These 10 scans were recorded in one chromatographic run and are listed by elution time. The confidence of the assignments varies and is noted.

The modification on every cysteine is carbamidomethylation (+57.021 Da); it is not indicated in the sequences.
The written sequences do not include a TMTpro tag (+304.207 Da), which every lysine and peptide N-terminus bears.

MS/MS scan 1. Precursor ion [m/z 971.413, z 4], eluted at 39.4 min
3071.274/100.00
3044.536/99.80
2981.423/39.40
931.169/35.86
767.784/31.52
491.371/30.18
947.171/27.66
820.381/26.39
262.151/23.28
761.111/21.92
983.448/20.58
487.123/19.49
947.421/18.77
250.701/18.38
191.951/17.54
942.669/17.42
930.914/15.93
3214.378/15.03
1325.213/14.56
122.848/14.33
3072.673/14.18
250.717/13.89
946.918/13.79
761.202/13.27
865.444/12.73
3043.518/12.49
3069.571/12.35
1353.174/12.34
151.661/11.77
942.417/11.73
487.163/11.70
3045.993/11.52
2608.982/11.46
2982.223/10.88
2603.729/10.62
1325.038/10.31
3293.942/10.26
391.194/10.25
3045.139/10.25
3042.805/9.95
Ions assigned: precursor-98^4 isotope at 947.171 | y_7 at 820.381 | y_2 at 262.151 | y_8 at 983.448 | precursor-98^4 2nd isotope at 947.421 | precursor-98^4 at 946.918 | b_11^2 at 865.444 | y_3 at 391.194
Candidates, best first:
#1 GTDTESSGEEKDSDS(+79.97)M(+15.99)EDTGHYSINDESR	15%
#2 GTDTESSGEEKDSDSM(+15.99)EDT(+79.97)GHYSINDESR	10%
#3 GTDTESSGEEKDS(+79.97)DSM(+15.99)EDTGHYSINDESR	10%
#4 GT(+79.97)DTESSGEEKDSDSM(+15.99)EDTGHYSINDESR	5%

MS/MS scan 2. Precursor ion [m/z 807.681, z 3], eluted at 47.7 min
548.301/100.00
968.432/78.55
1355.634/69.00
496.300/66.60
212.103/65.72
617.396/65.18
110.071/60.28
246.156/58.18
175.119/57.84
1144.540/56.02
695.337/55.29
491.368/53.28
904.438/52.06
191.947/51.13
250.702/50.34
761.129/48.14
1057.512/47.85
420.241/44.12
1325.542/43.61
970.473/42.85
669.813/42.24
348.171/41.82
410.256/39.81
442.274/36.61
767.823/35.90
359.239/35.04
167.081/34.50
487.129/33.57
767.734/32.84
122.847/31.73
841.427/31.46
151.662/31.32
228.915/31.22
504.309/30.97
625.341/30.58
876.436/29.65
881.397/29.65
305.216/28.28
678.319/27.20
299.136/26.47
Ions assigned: b_2 at 548.301 | b_6 at 968.432 | y_12-98 at 1355.634 | y_4 at 496.300 | int(PN) at 212.103 | immonium H at 110.071 | y_2 at 246.156 | y_1 at 175.119 | y_10-98 at 1144.540 | b_3 at 695.337 | b_6-64 at 904.438 | y_9-98 at 1057.512 | b_1 at 420.241 | y_8-98 at 970.473 | y_3 at 359.239 | y_7-98 at 841.427 | y_5 at 625.341 | b_5 at 881.397 | tag ion at 305.216 | int(SPN) at 299.136
Candidates, best first:
#1 DQM(+15.99)EGSPNSSES(+79.97)FEHIAR	95%
Calculated mass: 2420.0276 Da; Organism: Mus musculus; Order taken from the database: E4-G5, P7-F13

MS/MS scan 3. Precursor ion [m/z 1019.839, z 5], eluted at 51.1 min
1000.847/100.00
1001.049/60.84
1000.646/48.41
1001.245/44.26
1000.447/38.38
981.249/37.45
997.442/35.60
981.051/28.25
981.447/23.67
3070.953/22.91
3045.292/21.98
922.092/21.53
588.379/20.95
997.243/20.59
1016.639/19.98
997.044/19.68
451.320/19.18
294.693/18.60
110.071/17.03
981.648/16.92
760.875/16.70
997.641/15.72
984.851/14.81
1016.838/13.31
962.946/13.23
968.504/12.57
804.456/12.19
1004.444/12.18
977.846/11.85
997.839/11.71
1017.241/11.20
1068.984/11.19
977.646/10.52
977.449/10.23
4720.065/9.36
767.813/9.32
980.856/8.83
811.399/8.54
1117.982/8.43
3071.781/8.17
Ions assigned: y_2 at 588.379 | y_1 at 451.320 | y_2^2 at 294.693 | immonium H at 110.071 | y_14-98^2 at 962.946 | b_6 at 968.504 | y_4 at 804.456 | y_16-98^2 at 1068.984 | y_16^2 at 1117.982
Candidates, best first:
#1 QSGLYDGQTHQTVTNCAQDRES(+79.97)PDGS(+79.97)YTEEQSQESEHK	20%
#2 QSGLYDGQTHQTVTNCAQDRES(+79.97)PDGSYTEEQS(+79.97)QESEHK	15%
#3 QSGLYDGQTHQTVTNCAQDRES(+79.97)PDGSYT(+79.97)EEQSQESEHK	10%

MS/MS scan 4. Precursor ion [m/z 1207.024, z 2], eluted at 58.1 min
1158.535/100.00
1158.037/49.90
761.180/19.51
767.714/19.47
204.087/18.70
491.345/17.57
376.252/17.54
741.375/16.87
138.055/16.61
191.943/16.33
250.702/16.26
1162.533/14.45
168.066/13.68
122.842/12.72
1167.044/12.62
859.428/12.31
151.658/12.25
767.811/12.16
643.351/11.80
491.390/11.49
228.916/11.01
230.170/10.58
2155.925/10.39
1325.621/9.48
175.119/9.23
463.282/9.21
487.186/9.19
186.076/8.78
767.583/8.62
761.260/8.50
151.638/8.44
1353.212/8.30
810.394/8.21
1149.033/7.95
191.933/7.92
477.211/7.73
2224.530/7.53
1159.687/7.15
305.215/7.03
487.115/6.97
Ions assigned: precursor-98^2 isotope at 1158.535 | precursor-98^2 at 1158.037 | b_1 at 376.252 | b_4 at 741.375 | y_11 at 1162.533 | y_8 at 859.428 | y_6 at 643.351 | y_1 at 175.119 | b_2 at 463.282 | b_5-98 at 810.394 | tag ion at 305.215
Candidates, best first:
#1 ASYDS(+79.97)VEDSSESENSPVAR	90%
Calculated mass: 2412.0291 Da; Organism: Mus musculus; Order taken from the database: Y3-D4, S5-D8, S9-E11, S12-E13, N14-A18

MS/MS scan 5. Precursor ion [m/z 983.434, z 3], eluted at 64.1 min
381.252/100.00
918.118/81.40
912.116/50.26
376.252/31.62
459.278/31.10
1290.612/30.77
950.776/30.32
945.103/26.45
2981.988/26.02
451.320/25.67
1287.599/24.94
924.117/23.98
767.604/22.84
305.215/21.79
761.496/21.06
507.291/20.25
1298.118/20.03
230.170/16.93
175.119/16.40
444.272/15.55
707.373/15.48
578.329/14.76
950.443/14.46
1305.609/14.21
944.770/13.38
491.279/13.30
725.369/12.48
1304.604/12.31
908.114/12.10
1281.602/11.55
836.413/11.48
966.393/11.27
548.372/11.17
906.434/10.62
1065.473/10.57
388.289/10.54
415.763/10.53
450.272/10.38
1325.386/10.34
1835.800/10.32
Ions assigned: y_4^2 at 381.252 | b_1 at 376.252 | y_6-98^2 at 459.278 | precursor-98^3 at 950.776 | y_1 at 451.320 | tag ion at 305.215 | y_4 at 761.496 | b_2 at 507.291 | b_4 at 707.373 | b_3 at 578.329 | y_15-98^2 at 950.443 | b_10-98 isotope at 1305.609 | b_10-98 at 1304.604 | b_5 at 836.413 | y_5-98^2 at 415.763 | b_15-98 at 1835.800
Candidates, best first:
#1 AMAEEDNGS(+79.97)IGEETDSS(+79.97)PGRK	55%
#2 AMAEEDNGSIGEET(+79.97)DSS(+79.97)PGRK	40%
Organism: Mus musculus

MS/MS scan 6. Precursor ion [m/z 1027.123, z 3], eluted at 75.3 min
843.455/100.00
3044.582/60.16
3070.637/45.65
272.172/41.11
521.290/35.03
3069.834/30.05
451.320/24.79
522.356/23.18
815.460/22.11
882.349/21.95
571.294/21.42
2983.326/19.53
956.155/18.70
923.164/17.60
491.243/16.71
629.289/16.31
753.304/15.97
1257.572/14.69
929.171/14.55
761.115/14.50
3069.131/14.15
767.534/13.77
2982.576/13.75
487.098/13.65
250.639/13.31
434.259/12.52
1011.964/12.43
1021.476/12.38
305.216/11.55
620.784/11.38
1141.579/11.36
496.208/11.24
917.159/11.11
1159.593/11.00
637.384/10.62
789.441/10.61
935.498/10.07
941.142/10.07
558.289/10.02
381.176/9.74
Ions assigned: b_5 at 843.455 | b_2 at 521.290 | y_1 at 451.320 | y_2 at 522.356 | a_5 at 815.460 | y_9-98^2 at 629.289 | y_9-98 at 1257.572 | b_1 at 434.259 | tag ion at 305.216 | int(PPADD) at 496.208 | y_3 at 637.384 | int(PPAD) at 381.176
Candidates, best first:
#1 ESPPQPPADDGAEEPGS(+79.97)ETS(+79.97)DAK	45%
#2 ESPPQPPADDGAEEPGSET(+79.97)S(+79.97)DAK	30%
#3 ESPPQPPADDGAEEPGS(+79.97)ET(+79.97)SDAK	10%
Organism: Mus musculus

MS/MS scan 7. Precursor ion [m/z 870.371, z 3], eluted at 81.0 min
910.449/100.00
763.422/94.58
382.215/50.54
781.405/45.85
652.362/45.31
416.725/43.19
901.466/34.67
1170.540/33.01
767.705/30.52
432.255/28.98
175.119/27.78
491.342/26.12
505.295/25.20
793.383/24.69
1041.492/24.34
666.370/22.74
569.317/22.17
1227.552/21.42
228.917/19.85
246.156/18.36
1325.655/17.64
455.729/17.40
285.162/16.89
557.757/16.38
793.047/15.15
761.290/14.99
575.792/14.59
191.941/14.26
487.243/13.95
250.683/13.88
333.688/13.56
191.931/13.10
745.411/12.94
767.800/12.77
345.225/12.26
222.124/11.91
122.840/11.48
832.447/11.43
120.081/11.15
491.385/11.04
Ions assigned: b_5 at 910.449 | y_7 at 763.422 | y_7^2 at 382.215 | b_4 at 781.405 | b_3 at 652.362 | y_8-98^2 at 416.725 | b_7 at 1170.540 | y_4 at 432.255 | y_1 at 175.119 | b_2 at 505.295 | b_6 at 1041.492 | y_6 at 666.370 | y_5 at 569.317 | b_8 at 1227.552 | y_2 at 246.156 | y_5^2 at 285.162 | y_10^2 at 557.757 | y_6^2 at 333.688 | y_7-18 at 745.411 | y_3 at 345.225 | y_8-98 at 832.447 | immonium F at 120.081
Candidates, best first:
#1 EAFEEMEGTS(+79.97)PSS(+79.97)PPHSVAR	85%
#2 EAFEEMEGTSPS(+79.97)S(+79.97)PPHSVAR	5%
#3 EAFEEMEGT(+79.97)SPSS(+79.97)PPHSVAR	5%
Calculated mass: 2608.0879 Da; Organism: Mus musculus; Order taken from the database: E1-A2, T9-S10, P11-S13

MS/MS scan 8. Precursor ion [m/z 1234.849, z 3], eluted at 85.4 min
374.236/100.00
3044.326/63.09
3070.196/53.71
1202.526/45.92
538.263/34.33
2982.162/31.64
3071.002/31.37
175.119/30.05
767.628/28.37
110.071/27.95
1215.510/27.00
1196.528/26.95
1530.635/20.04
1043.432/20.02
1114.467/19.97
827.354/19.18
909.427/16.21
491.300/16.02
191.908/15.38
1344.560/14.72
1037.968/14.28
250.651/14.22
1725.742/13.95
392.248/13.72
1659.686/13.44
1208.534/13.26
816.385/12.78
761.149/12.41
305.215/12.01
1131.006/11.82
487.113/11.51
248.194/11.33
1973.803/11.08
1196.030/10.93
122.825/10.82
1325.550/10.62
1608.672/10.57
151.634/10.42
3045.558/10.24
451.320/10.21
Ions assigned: y_4 at 538.263 | y_1 at 175.119 | immonium H at 110.071 | y_11 at 1215.510 | y_13 at 1530.635 | y_9 at 1043.432 | y_10 at 1114.467 | y_7 at 827.354 | y_12 at 1344.560 | b_16-98^2 at 1037.968 | b_1 at 392.248 | y_14 at 1659.686 | b_12-98^2 at 816.385 | tag ion at 305.215 | b_17-98^2 at 1131.006 | y_17 at 1973.803
Candidates, best first:
#1 SPELS(+79.97)YQNSSDHANEEWETASESSDFSER	50%
#2 S(+79.97)PELSYQNSSDHANEEWETASESSDFSER	25%
#3 SPELSYQNS(+79.97)SDHANEEWETASESSDFSER	5%
#4 SPELSYQNSS(+79.97)DHANEEWETASESSDFSER	5%
Organism: Mus musculus

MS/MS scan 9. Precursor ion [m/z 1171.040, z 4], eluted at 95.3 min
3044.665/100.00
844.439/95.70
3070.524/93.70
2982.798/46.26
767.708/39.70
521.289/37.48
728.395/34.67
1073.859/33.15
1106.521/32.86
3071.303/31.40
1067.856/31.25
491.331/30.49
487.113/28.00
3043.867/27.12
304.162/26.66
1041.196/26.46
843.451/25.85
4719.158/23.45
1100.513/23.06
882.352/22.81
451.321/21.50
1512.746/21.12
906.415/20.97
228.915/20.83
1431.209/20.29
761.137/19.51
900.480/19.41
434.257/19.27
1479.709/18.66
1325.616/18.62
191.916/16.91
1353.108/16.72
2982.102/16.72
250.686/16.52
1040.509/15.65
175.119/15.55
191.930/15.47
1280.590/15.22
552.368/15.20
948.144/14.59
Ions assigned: b_2 at 521.289 | y_6 at 728.395 | y_2 at 304.162 | b_5 at 843.451 | y_14 at 1512.746 | y_8 at 900.480 | b_1 at 434.257 | y_1 at 175.119
Candidates, best first:
#1 ESPPQPPADDGAEEPGSETSDAKST(+79.97)PTAEDVTAPLVDER	25%
#2 ESPPQPPADDGAEEPGSETSDAKS(+79.97)TPTAEDVTAPLVDER	10%
#3 ESPPQPPADDGAEEPGS(+79.97)ETSDAKSTPTAEDVTAPLVDER	10%
#4 ESPPQPPADDGAEEPGSETS(+79.97)DAKSTPTAEDVTAPLVDER	10%

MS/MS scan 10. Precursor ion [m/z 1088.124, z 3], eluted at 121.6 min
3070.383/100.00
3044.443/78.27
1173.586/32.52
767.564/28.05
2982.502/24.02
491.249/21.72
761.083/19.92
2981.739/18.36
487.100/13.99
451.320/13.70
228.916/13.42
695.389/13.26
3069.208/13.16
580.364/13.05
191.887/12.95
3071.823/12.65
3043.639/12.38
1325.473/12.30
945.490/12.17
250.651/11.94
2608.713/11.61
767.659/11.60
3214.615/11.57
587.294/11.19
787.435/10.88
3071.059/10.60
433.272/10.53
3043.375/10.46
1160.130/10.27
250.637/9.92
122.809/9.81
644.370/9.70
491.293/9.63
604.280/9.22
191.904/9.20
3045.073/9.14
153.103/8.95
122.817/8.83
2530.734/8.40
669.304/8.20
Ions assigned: y_7 at 1173.586 | y_1 at 451.320 | y_3 at 695.389 | y_2 at 580.364 | y_5 at 945.490 | y_7^2 at 587.294 | b_1 at 433.272 | b_4-98 at 644.370
Candidates, best first:
#1 QAS(+79.97)ASY(+79.97)DSEEEEEGLPMSYDEK	20%
#2 QAS(+79.97)ASYDS(+79.97)EEEEEGLPMSYDEK	15%
#3 QAS(+79.97)AS(+79.97)YDSEEEEEGLPMSYDEK	15%
#4 QASAS(+79.97)YDS(+79.97)EEEEEGLPMSYDEK	15%

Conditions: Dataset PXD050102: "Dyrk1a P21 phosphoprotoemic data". Origin (species): Mus musculus. Sample details: material: whole brain; time: postnatal day 21; extract: phosphopeptide immunoaffinity enrichment. Proteins were cut into peptides with trypsin. Recorded with HCD fragmentation (instrument: Orbitrap Fusion).